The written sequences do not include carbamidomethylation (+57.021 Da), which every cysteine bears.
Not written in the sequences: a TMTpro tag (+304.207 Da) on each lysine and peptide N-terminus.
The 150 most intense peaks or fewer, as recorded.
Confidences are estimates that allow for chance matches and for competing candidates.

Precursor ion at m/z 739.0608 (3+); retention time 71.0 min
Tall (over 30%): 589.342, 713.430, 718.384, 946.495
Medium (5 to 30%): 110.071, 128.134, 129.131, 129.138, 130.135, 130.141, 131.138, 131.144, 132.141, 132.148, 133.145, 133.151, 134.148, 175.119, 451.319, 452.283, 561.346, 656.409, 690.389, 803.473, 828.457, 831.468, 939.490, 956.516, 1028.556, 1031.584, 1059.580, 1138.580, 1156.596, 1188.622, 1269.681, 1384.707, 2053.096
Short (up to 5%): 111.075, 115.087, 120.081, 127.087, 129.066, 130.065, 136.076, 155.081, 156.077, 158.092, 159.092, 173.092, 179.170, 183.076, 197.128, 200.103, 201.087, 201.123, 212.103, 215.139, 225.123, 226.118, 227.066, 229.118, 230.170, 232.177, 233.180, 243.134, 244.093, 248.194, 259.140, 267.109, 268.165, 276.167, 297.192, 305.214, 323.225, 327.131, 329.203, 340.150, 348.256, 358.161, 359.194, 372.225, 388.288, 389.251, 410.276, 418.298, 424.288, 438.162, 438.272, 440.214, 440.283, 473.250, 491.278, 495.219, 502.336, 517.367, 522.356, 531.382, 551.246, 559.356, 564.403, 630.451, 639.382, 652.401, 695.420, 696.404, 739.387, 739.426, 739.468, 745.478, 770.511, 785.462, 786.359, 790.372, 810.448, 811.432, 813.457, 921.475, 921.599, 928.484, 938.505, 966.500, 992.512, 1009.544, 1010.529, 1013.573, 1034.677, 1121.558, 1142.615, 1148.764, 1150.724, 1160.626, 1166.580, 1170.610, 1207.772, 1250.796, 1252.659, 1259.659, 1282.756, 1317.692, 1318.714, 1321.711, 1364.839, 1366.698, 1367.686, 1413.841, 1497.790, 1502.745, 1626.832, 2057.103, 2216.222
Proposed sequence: FHEIDIEAQDGPGLLTR - near certain
Mods: only the fixed ones | Calculated mass: 2214.1605 Da | Precursor mass error: +0.0 ppm | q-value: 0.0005 | Source protein: Protocadherin gamma a2 (Pcdhga2, A0A9K3Y704) | Position in protein: 314-330 | Taxon: Rattus norvegicus | Observed mass: 2214.161 Da | Order not fixed by the main ion series: none
Labelled peaks: Imm-H (110.071) | Imm-H+i (111.075) | Imm-F (120.081) | internal GP-CO (127.087) | reporter ion (128.134) | reporter ion (129.131) | reporter ion (129.138) | reporter ion (130.135) | reporter ion (130.141) | reporter ion (131.138) | reporter ion (131.144) | reporter ion (132.141) | reporter ion (132.148) | reporter ion (133.145) | reporter ion (133.151) | reporter ion (134.148) | internal GP (155.081) | y1-NH3 (158.092) | internal EA-CO (173.092) | y1 (175.119) | internal EA-H2O (183.076) | internal LT-H2O (197.128) | internal AQ (200.103) | internal EA (201.087) | internal ID-CO (201.123) | internal GPG (212.103) | internal LT (215.139) | internal EI-H2O (225.123) | internal ID (229.118) | internal EI (243.134) | internal QD (244.093) | y2-NH3 (259.140) | internal HE (267.109) | internal PGL (268.165) | y2 (276.167) | tag ion (305.214) | internal DGPG (327.131) | internal EID-H2O (340.150) | internal EID (358.161) | y3-NH3 (372.225) | y3 (389.251) | a1 (424.288) | b1 (452.283) | internal HEID (495.219) | y4 (502.336) | y5 (559.356) | a2 (561.346) | b2 (589.342) | y6-NH3 (639.382) | y6 (656.409) | a3 (690.389) | y7-H2O (695.420) | y7-NH3 (696.404) | y7 (713.430) | b3 (718.384) | a4 (803.473) | y8-H2O (810.448) | y8-NH3 (811.432) | b4-H2O (813.457) | y8 (828.457) | b4 (831.468) | b5-H2O (928.484) | y9-H2O (938.505) | y9-NH3 (939.490) | b5 (946.495) | y9 (956.516) | y10-H2O (1009.544) | y10-NH3 (1010.529) | a6 (1031.584) | b6 (1059.580) | y11-H2O (1138.580) | y11 (1156.596) | a7 (1160.626) | b7-H2O (1170.610) | b7 (1188.622) | y12-NH3 (1252.659) | b8 (1259.659) | y12 (1269.681) | y13-H2O (1366.698) | y13-NH3 (1367.686) | y13 (1384.707) | y14 (1497.790) | b10 (1502.745) | y15 (1626.832)

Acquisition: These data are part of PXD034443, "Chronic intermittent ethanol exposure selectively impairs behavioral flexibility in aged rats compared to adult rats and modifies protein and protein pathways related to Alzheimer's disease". The specimen is from Rattus norvegicus. Recorded for this sample: material: hippocampus; time: aged (70 weeks old at start); tmt mix: ethanol gavage and water gavage rats; fraction: 19. The digesting enzyme was trypsin. Instrument of acquisition: Q Exactive HF.